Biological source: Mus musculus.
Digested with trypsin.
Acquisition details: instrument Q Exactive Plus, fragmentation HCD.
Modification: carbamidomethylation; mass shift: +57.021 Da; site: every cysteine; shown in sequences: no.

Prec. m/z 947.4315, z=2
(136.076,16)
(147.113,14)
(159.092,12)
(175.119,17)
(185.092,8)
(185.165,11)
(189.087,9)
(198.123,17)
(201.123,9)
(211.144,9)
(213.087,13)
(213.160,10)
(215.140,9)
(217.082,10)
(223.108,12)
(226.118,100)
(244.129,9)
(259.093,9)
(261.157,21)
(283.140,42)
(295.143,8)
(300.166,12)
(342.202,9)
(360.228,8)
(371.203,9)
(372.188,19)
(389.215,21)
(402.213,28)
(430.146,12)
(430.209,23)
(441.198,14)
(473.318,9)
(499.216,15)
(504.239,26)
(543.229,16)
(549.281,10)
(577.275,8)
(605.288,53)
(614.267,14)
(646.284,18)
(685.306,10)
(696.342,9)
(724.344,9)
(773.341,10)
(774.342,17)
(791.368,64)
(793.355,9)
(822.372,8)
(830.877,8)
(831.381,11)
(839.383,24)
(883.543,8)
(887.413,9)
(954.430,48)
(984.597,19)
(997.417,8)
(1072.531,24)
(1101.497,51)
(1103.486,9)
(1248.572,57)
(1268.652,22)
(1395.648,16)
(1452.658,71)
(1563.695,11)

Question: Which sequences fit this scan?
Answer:
1. TDPQGFFFYWTDQNK [90%]

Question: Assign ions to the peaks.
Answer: imm Y 136.08; y1 147.11; imm W 159.09; int(DP-28) 185.09; a2 189.09; int(PQ-28) 198.12; int(DP) 213.09; b2 217.08; int(PQ) 226.12; y2-17 244.13; y2 261.16; int(PQG) 283.14; int(FF) 295.14; y3-18 371.20; y3-17 372.19; y3 389.22; int(PQGF) 430.21; b5 499.22; y4 504.24; int(PQGFF) 577.28; y5 605.29; b6 646.28; int(PQGFFF) 724.34; y6-17 774.34; y6 791.37; b7 793.36; y13-17^2 830.88; y13-17^2 iso1 831.38; y13^2 839.38; y7 954.43; y8 1101.50; b9 1103.49; y9 1248.57; y10 1395.65; y11 1452.66; y12-17 1563.70